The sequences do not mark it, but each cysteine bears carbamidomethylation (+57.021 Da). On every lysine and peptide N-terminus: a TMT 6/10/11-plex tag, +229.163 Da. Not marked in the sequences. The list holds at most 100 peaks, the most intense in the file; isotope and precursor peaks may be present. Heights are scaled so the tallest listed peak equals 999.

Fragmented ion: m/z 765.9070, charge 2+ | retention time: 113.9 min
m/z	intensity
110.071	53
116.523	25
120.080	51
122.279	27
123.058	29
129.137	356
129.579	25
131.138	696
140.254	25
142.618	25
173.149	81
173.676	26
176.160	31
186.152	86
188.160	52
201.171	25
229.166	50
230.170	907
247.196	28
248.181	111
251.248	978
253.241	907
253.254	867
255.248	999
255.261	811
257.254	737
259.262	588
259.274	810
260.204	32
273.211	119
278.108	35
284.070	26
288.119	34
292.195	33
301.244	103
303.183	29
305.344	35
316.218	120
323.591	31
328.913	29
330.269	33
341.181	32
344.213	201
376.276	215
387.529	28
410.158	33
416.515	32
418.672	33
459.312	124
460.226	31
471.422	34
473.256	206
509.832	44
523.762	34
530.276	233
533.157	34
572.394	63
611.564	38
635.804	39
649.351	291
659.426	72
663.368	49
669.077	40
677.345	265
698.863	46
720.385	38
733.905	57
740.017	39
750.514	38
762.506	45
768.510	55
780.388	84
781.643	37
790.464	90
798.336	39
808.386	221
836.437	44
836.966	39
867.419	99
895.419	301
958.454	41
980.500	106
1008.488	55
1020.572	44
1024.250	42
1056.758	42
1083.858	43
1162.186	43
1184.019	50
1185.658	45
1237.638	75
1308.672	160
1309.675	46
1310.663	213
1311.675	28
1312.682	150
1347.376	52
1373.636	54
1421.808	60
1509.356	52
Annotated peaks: 376.276 = y1 | 344.213 = b1 | 473.256 = b2 | 530.276 = b3 | 677.345 = b4 | 808.386 = b5 | 895.419 = b6 | 459.312 = y2-64 | 572.394 = y3-64 | 659.426 = y4-64 | 790.464 = y5-64 | 316.218 = a1 | 649.351 = a4 | 780.388 = a5 | 867.419 = a6 | 733.905 = parent-64^2 | 120.080 = imm. F | 230.170 = cleaved tag | 129.137 = reporter | 131.138 = reporter
Shortlist:
- NEGFMSLM[Oxidation]K | 0.90
Modifications: oxidation on M8 | Molecular formula: C61[13C]8H113N13[15N]2O19S2 | Calculated monoisotopic mass: 1529.7988 Da | Mass error: +0.4 ppm | Explained intensity: 31% | Bonds covered: 7 of 8 | Source protein: ADP/ATP translocase (MGAL_10B012675, A0A8B6GV47) | Neutral mass: 1529.799 Da | Residues the ladder does not order: L7-M8

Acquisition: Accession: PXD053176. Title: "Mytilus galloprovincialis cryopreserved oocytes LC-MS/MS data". organism=Mytilus galloprovincialis. Sample details: material: oocytes; multiplexed conditions: seawater control, DMSO 1.5 M, ethylene glycol 1.5 M, each cryoprotectant with flash freezing or monitored slow freezing; fraction: 7. The digestion used trypsin. MS instrument: LTQ Orbitrap Elite.